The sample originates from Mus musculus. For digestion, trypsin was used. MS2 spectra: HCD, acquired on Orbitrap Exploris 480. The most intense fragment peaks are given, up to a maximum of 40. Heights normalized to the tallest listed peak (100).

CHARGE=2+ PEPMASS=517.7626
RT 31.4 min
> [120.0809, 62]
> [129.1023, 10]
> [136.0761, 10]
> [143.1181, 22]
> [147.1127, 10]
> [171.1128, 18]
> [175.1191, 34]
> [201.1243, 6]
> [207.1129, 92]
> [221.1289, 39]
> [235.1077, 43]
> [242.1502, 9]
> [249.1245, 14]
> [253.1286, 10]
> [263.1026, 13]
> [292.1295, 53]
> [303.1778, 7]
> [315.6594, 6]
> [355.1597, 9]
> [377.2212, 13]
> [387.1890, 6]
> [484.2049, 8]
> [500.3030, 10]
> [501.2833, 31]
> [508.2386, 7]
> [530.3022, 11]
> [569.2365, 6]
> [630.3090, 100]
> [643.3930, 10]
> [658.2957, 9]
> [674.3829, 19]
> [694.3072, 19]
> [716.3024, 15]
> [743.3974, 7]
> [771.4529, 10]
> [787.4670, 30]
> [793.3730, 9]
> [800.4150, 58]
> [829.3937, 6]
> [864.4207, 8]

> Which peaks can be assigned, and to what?
120.0809 imm(F)
129.1023 y(1)-H2O
143.1181 internal GL-CO
147.1127 y(1)
171.1128 internal GL
207.1129 a(2)
235.1077 b(2)
292.1295 b(3)
315.6594 y(5) 2+
355.1597 internal PEQ
387.1890 y(3)-NH3
484.2049 internal PEQE
630.3090 y(5)
743.3974 y(6)
800.4150 y(7)

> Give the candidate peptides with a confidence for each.
SFGLPEQEK, probability 99%

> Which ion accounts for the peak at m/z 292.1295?
The signal at m/z 292.1295 is annotated b(3): the first 3 residues (SFG), charge 1+.

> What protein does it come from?
TBC1 domain family member 8B (Tbc1d8b, A3KGB4), residues 150 to 158.